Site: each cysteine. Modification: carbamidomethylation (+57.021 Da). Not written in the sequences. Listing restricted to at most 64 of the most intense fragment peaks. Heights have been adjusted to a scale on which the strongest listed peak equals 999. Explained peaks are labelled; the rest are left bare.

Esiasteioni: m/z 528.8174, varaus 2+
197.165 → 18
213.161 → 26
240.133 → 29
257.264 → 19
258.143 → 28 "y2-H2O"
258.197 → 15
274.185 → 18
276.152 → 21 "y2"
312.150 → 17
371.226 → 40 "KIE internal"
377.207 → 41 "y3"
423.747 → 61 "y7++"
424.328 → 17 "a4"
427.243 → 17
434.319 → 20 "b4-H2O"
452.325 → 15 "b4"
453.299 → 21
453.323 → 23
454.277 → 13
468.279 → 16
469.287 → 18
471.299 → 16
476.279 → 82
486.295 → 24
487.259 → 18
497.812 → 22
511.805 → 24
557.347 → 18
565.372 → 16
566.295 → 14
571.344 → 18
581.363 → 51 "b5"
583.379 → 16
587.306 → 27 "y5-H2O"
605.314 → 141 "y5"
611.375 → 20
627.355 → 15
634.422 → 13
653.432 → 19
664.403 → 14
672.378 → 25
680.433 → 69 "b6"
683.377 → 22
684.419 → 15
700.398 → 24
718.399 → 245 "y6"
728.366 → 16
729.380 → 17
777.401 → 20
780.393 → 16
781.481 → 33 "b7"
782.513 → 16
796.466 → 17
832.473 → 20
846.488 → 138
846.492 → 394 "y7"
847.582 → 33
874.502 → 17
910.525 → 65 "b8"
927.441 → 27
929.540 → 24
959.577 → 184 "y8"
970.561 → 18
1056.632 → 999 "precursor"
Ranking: {"PLKIEVTEK": "secure"}
Calculated monoisotopic mass: 1055.6227 Da
Cleavages seen: 8 of 8
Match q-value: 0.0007
Termini: one end was not made by the enzyme
Order not fixed by the main ion series: none

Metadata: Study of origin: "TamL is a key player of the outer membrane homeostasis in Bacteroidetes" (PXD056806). The sample material stems from Flavobacterium johnsoniae. Conditions of this sample: medium: CYE medium. The peptides result from digestion with trypsin. Analysis was carried out on timsTOF Pro.